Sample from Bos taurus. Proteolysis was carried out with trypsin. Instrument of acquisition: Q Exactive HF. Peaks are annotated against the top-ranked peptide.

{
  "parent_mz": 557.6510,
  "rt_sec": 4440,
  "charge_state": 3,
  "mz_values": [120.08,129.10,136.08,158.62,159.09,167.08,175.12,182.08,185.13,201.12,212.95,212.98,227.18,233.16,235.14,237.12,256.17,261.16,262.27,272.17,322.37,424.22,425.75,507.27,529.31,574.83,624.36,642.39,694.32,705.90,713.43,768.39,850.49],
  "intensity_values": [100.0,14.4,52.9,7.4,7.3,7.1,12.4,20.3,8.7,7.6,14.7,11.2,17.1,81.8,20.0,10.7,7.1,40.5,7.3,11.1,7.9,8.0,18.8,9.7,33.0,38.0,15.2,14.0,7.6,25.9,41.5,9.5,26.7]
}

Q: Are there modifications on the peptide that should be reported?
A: Modifications to report: none.

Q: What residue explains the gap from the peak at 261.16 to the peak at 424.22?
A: The two peaks differ by 163.06; this matches tyrosine (Y), residue mass 163.06.

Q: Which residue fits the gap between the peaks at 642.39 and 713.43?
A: The observed gap, 71.04, agrees with the residue mass of alanine (A), 71.04.

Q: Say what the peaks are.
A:
y1	175.12
y5	529.31
y6	642.39
y7	713.43
y8	850.49
y8^2	425.75
y12^2	574.83
y13^2	624.36
y14^2	705.90
b2	261.16
b3	424.22
a2	233.16
int(AL)	185.13
F immonium	120.08
Y immonium	136.08

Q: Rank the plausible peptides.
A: FLYVGGALHALPSGIR (very high, 99%)